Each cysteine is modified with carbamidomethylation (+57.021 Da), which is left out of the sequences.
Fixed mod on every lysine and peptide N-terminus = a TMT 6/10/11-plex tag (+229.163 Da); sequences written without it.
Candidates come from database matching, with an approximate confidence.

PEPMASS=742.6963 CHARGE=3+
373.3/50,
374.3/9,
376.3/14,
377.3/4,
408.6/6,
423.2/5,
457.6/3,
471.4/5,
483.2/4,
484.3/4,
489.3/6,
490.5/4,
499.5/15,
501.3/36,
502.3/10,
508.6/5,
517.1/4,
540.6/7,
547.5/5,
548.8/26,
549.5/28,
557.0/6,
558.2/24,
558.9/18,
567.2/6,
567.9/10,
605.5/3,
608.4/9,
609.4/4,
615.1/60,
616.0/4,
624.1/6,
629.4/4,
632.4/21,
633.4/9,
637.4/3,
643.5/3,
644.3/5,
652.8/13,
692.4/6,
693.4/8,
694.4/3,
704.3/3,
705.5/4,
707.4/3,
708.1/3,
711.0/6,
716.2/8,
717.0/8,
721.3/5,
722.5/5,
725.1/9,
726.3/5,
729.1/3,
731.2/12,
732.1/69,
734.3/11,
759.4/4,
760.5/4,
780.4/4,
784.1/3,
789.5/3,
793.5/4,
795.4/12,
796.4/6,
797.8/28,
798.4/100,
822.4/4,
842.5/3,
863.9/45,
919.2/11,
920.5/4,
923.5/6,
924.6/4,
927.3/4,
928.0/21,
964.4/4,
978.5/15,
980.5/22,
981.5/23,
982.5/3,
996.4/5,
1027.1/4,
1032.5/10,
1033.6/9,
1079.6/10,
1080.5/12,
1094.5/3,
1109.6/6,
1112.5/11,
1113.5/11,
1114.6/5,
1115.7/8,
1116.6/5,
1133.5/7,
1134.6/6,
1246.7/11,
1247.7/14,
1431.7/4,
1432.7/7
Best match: EADVDCLTLGQYMQPTR [0.99]
Chemical formula: C91[13C]4H153N24[15N]O32S2; Calculated monoisotopic mass: 2225.0659 Da; Explained intensity: 36%; Bond coverage: 10 of 16; Protein: Lipoyl synthase, mitochondrial (LIAS, O43766); Organism: Homo sapiens; Observed mass: 2225.067 Da; Residues the ladder does not order: E1-V4, C6-L7, P15-R17
Annotation: y3 (373.3), y3 13C (374.3), y4 (501.3), y4 13C (502.3), y9²⁺ (547.5), b9-H2O²⁺ (615.1), y5 (632.4), y5 13C (633.4), b4 (644.3), b10²⁺ (652.8), b11²⁺ (716.2), y12²⁺ (734.3), b5 (759.4), y6 (795.4), y6 13C (796.4), b12²⁺ (797.8), b13²⁺ (863.9), y7 (923.5), y7 13C (924.6), y8 (980.5), b7 (1032.5), b8 (1133.5), b9 (1246.7), b11 (1431.7)

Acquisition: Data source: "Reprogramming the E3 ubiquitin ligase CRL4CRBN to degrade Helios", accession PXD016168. The sample is from Homo sapiens. Sample details: run type: fraction series; strain: Jurkat; material: cells; health: T-cell acute lymphoblastic leukemia cell line; time: 4 hours; tmt channels: vehicle (DMSO) x3, ALV1 1 µM, ALV2 1 µM; fraction: 9. Protease: trypsin. Instrument = Orbitrap Fusion Lumos; fragmentation = CID. MS2 resolution: low (0.5 m/z tolerance).